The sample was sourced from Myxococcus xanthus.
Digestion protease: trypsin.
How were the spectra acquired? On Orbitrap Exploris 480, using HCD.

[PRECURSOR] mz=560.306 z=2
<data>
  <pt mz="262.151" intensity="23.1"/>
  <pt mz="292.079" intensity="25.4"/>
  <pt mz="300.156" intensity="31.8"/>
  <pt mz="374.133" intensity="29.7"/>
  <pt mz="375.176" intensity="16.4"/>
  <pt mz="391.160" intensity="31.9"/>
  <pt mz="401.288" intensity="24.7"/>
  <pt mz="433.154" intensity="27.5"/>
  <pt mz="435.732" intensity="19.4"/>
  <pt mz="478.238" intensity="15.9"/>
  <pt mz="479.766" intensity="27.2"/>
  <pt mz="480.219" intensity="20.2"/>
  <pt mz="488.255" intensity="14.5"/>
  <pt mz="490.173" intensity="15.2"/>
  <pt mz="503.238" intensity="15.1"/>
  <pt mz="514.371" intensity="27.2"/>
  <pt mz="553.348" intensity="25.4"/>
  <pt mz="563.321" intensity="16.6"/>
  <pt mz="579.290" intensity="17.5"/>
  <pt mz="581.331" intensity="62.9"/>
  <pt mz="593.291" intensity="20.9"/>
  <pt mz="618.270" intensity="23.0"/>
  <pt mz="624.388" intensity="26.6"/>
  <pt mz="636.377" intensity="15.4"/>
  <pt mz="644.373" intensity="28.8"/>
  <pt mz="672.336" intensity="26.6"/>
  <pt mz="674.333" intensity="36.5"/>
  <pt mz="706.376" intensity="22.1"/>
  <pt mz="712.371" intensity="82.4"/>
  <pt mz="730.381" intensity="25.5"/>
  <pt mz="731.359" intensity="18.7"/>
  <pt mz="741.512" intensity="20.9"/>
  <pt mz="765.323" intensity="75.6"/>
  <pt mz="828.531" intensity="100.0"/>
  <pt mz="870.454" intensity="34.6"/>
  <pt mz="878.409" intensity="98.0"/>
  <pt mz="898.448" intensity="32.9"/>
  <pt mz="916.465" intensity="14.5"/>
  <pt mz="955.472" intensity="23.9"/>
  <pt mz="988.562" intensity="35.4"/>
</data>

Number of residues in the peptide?
Its length is 9 residues.

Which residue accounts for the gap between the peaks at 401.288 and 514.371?
Peak-to-peak difference 113.083; matches leucine or isoleucine (L/I), residue mass 113.084.

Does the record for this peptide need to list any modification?
Yes. Mods: carbamidomethylation on C2.

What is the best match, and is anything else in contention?
MC[+57.0215]SNLILLR
Posterior probability: 99%
Could also be: none in contention

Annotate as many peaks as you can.
401.288 y3, 514.371 y4, 828.531 y7, 988.562 y8, 292.079 b2
Another precursor seems to contribute: ELLKDMWGE (2+, m/z 560.77): 391.160 y3, 730.381 b6, 765.323 y6, 878.409 y7, 916.465 b7